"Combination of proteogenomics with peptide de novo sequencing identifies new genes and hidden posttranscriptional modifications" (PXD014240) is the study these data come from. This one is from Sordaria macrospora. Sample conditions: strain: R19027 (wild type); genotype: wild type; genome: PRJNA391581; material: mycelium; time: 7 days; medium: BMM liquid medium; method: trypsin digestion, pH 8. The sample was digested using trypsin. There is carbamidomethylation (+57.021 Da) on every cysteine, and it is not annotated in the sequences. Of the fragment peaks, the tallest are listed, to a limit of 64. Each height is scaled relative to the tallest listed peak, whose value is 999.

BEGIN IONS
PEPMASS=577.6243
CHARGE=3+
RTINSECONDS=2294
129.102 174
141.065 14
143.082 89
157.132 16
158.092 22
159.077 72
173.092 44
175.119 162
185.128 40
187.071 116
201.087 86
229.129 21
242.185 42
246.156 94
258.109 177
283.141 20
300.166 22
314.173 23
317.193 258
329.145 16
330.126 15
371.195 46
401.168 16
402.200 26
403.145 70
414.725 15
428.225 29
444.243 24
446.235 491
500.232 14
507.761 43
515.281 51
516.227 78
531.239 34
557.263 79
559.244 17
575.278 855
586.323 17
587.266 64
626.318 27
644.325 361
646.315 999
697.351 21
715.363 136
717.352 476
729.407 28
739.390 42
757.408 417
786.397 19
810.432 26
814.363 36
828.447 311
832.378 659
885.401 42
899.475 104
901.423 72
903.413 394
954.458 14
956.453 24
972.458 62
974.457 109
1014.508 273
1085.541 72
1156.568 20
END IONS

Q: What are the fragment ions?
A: 175.119 is y1 +R, 246.156 is y2 +A, 317.193 is y3 +A, 446.235 is y4 +E, 575.278 is y5 +E, 646.315 is y6 +A, 717.352 is y7 +A, 832.378 is y8 +D, 903.413 is y9 +A, 974.457 is y10 +A, 242.185 is b2 +LK, 444.243 is b4 +SD, 515.281 is b5 +A, 644.325 is b6 +E, 757.408 is b7 +L, 828.447 is b8 +A, 414.725 is b8 2+, 899.475 is b9 +A, 1014.508 is b10 +D, 507.761 is b10 2+, 1085.541 is b11 +A, 158.092 is y1-NH3, 229.129 is y2-NH3, 300.166 is y3-NH3, 428.225 is y4-H2O, 557.263 is y5-H2O, 814.363 is y8-H2O, 885.401 is y9-H2O, 956.453 is y10-H2O, 626.318 is b6-H2O, 739.390 is b7-H2O, 810.432 is b8-H2O, 143.082 is int(AA), 157.132 is int(LA-CO), 159.077 is int(DA-CO), 173.092 is int(AE-CO), 185.128 is int(LA), 187.071 is int(DA), 201.087 is int(AE), 258.109 is int(AAD), 314.173 is int(AEL), 329.145 is int(AADA), 330.126 is int(AEE), 371.195 is int(LAAD), 401.168 is int(AAEE), 402.200 is int(KSDA), 403.145 is int(SDAE)

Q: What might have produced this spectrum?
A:
1. LKSDAELAADAAEEAAR - 0.98

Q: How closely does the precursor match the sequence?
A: Using the theoretical m/z of 577.6234, one obtains an error of +1.6 ppm.

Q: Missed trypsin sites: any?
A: No cut occurred after K2, so the count is 1.

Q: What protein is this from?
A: TUG ubiquitin-like domain-containing protein (SMACR_04581, A0A8S9A758), residues 352 to 368.